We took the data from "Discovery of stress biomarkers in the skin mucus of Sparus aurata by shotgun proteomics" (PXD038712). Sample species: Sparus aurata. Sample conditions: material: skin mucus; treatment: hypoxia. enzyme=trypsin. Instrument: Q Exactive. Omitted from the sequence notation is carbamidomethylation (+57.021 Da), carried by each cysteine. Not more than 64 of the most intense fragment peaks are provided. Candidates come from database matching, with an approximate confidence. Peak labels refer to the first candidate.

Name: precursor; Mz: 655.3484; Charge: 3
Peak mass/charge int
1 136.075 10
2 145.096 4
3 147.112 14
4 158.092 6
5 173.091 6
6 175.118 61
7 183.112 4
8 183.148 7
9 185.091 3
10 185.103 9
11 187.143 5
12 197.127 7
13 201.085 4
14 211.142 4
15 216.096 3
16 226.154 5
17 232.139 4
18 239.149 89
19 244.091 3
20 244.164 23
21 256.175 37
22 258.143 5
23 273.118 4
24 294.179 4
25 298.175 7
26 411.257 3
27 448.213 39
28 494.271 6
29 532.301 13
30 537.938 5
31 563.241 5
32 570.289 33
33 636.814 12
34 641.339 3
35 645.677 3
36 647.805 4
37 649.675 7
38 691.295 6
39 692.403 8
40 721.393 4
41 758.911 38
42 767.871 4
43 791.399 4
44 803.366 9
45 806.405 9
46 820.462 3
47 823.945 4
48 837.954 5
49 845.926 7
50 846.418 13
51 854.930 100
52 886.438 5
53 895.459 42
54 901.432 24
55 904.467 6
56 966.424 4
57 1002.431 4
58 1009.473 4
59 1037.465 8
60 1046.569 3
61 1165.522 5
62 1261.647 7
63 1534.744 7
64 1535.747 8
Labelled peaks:
- 175.118: y1 +R
- 448.213: y4 +SAD
- 563.241: y5 +D
- 691.295: y6 +Q
- 901.432: y8 +PL
- 636.814: y11 2+ +QSR
- 806.405: y14 2+ +PLE
- 537.938: y14 3+
- 854.930: y15 2+ +P
- 570.289: y15 3+
- 256.175: b2 +VR
- 692.403: b6
- 820.462: b7 +Q
- 532.301: b9 2+ +SR
- 758.911: b13 2+
- 895.459: b16 2+ +SAD
- 158.092: y1-NH3
- 273.118: y2-NH3
- 216.096: y4-NH3 2+
- 845.926: y15-H2O 2+
- 846.418: y15-NH3 2+
- 239.149: b2-NH3
- 1046.569: b9-NH3
- 649.675: parent-NH3 3+
- 183.148: internal PL-CO
- 211.142: internal PL
- 244.091: internal QD
Candidate: VRPPLEQSRPLQDSADR
Assignment confidence: 0.99
Modified residues: none | Chemical formula: C82H138N28O28 | Calculated monoisotopic mass: 1963.0235 Da | Explained intensity: 73% | Bonds covered: 9 of 16 | From protein: Periplakin (PPL, A0A671V0I1) | Protein positions: 529-545 | Species: Sparus aurata
Apparently also in the isolation window: GRTDLMEYAQK [z=2] - y1 147.112, b7 803.366, b8 966.424, b9 1037.465, b10 1165.522